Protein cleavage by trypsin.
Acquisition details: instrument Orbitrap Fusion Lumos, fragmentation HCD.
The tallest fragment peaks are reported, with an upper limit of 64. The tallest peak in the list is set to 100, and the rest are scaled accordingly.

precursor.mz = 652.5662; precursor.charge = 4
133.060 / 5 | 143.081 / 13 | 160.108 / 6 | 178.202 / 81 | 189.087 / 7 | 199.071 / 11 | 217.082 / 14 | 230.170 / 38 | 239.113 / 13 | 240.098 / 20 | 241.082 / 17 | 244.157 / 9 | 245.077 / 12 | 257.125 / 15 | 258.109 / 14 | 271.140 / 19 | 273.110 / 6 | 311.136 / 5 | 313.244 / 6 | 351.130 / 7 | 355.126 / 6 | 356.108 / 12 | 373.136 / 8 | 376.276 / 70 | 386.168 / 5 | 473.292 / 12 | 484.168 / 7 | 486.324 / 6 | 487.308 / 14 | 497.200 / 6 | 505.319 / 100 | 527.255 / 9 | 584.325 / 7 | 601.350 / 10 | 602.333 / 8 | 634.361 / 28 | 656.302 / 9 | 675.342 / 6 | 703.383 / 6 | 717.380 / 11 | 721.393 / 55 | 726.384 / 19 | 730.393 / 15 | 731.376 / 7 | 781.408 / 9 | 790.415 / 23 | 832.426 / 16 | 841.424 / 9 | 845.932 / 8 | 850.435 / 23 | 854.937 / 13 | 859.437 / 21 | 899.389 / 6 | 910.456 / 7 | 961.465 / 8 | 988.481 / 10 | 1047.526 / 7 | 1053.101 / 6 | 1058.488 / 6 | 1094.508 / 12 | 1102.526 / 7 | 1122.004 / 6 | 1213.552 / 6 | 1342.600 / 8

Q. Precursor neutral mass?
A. 2606.236 Da, where the mass equals 4 times (m/z − 1.00728).

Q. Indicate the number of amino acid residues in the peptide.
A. A total of 18 residues.

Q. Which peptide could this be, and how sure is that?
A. AAQQQEDQEQK[TMT6plex]DEESEEK[TMT6plex] (99%)

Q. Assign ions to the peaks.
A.
143.081  b2
189.087  internal ES-CO
199.071  internal ES-H2O
217.082  internal ES
230.170  cleaved tag
240.098  internal QE-H2O
244.157  y2-H2O^2+
245.077  internal ED
257.125  internal QQ
258.109  internal QE
271.140  b3
355.126  internal QED-H2O
373.136  internal QED
376.276  y1
386.168  internal QQE
473.292  internal K[TMT6plex]D
486.324  internal QK[TMT6plex]
487.308  y2-H2O
505.319  y2
527.255  b5
584.325  internal K[TMT6plex]DE-H2O
601.350  internal QK[TMT6plex]D
602.333  internal K[TMT6plex]DE
634.361  y3
656.302  b6
703.383  y4-H2O
717.380  y8-H2O^2+
721.393  y4
726.384  y8^2+
730.393  internal EQK[TMT6plex]D
731.376  internal K[TMT6plex]DEE
781.408  y9-H2O^2+
790.415  y9^2+
832.426  y5-H2O
845.932  y10-H2O^2+
850.435  y5
854.937  y10^2+
899.389  b8
910.456  y11-NH3^2+
961.465  y6-H2O
1094.508  y7

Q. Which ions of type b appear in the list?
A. b2, b3, b5, b6 and b8.

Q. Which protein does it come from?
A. Immunoglobulin-binding protein 1 (Igbp1, Q61249), residues 297 to 314.